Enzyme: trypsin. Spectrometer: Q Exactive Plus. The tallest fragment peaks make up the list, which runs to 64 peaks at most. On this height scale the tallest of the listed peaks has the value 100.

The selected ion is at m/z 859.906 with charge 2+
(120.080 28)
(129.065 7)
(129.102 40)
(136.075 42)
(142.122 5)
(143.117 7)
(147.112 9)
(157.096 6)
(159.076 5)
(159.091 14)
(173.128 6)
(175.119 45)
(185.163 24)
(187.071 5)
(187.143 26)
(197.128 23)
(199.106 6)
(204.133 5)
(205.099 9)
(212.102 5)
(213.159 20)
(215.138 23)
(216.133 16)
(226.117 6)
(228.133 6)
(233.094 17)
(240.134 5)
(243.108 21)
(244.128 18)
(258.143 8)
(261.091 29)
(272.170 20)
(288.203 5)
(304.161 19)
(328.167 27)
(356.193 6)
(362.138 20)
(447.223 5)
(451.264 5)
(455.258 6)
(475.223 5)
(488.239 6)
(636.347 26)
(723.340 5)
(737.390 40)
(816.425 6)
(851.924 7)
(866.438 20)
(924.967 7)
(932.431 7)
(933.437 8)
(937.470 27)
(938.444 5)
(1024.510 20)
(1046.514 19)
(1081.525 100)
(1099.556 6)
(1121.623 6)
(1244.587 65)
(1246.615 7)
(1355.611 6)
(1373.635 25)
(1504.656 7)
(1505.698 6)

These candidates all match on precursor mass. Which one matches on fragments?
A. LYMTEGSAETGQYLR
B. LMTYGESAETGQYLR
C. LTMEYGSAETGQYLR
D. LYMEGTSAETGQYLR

Answer: C (LTMEYGSAETGQYLR). Matches (b and y ions) = 9 for A, 9 for B, 14 for C and 8 for D.

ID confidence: 0.99
Peak assignments: 136.075 [immonium Y]; 159.076 [int(SA)]; 175.119 [y1+]; 187.143 [a2+]; 197.128 [b2-H2O+]; 205.099 [int(TM-CO)]; 215.138 [b2+]; 233.094 [int(TM)]; 261.091 [int(ME)]; 288.203 [y2+]; 328.167 [b3-H2O+]; 362.138 [int(TME)]; 447.223 [a4+]; 451.264 [y3+]; 475.223 [b4+]; 636.347 [y5+]; 737.390 [y6+]; 866.438 [y7+]; 937.470 [y8+]; 1024.510 [y9+]; 1081.525 [y10+]; 1244.587 [y11+]; 1355.611 [y12-H2O+]; 1373.635 [y12+]; 1504.656 [y13+]